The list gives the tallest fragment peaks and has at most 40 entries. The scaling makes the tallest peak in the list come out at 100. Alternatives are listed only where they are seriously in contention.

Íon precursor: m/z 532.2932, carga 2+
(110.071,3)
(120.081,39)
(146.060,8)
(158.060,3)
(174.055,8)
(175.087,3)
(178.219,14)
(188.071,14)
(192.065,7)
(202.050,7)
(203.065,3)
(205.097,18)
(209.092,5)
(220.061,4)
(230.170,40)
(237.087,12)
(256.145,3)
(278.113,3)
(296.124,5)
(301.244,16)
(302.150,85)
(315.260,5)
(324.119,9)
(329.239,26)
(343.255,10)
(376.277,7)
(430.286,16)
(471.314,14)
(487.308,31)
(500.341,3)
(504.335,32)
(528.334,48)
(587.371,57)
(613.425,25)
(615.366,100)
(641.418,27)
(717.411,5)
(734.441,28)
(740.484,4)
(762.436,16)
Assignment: (+229.16)-VTGQFPW
Confidence: 99%
PTMs: a TMT 6/10/11-plex tag on the N-terminus
Molecular formula: C49[13C]4H75N10[15N]O12
Mass error: +1.6 ppm
Cleavages seen: 6 of 6
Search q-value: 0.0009
Measured neutral mass: 1062.572 Da
Explained peaks: F immonium 120.081, y1 205.097, cleaved tag 230.170, a1 301.244, y2 302.150, b1 329.239, b2 430.286, b3 487.308, a4 587.371, b4 615.366, a5 734.441, b5 762.436

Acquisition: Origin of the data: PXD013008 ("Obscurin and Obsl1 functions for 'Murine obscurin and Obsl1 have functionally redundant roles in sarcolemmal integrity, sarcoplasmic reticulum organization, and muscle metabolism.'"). Sample species: Mus musculus. Protease: trypsin. Data were collected with HCD fragmentation on LTQ Orbitrap Elite.